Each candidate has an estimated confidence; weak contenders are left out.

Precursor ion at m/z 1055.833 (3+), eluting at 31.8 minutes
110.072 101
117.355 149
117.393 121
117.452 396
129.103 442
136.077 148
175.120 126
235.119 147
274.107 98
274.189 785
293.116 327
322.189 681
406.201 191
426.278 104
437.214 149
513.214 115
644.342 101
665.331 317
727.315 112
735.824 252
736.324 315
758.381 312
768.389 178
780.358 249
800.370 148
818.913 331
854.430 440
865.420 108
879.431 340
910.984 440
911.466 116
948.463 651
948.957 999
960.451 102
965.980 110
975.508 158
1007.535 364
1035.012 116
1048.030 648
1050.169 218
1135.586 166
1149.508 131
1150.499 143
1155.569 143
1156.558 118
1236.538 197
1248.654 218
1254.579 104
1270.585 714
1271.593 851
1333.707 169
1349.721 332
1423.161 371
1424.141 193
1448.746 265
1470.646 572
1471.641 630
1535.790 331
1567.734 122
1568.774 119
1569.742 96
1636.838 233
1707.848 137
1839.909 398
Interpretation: RAMWVNPWNDPSIKPHSYAAYEDDFR
Certainty: 90%
PTMs: none
Monoisotopic mass: 3164.4563 Da
Bonds covered: 11 of 25
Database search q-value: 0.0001
Peak labels: 110.07 (imm H) | 136.08 (imm Y) | 175.12 (y1) | 322.19 (y2) | 426.28 (internal PSIK) | 437.21 (y3) | 513.21 (internal PWND) | 644.34 (b5) | 727.32 (y12-NH3^2+) | 735.82 (y12^2+) | 736.32 (y12^2+ isotope) | 758.38 (b6) | 948.46 (y16^2+) | 948.96 (y16^2+ isotope) | 1050.17 (parent-NH3^3+) | 1149.51 (y9) | 1155.57 (b9) | 1236.54 (y10) | 1270.59 (b10) | 1271.59 (b10 isotope) | 1470.65 (y12) | 1471.64 (y12 isotope) | 1567.73 (b13)

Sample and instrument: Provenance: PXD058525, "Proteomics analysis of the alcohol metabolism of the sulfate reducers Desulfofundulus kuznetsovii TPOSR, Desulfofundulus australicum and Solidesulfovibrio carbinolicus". Label-free proteomics of sulfate-reducing bacteria grown on different alcohols as electron donors, with lactate as a non-alcohol control, to identify the alcohol dehydrogenases and aldehyde oxidoreductases used. Desulfofundulus kuznetsovii TPOSR was grown on methanol, ethanol, propanediols, butanol, pentanol and heptanol, with and without cobalt and vitamin B12. Desulfofundulus australicum and Solidesulfovibrio carbinolicus were grown on methanol, ethanol and lactate, in biological triplicates. Cleaved with trypsin. Instrument: Orbitrap Exploris 480, HCD.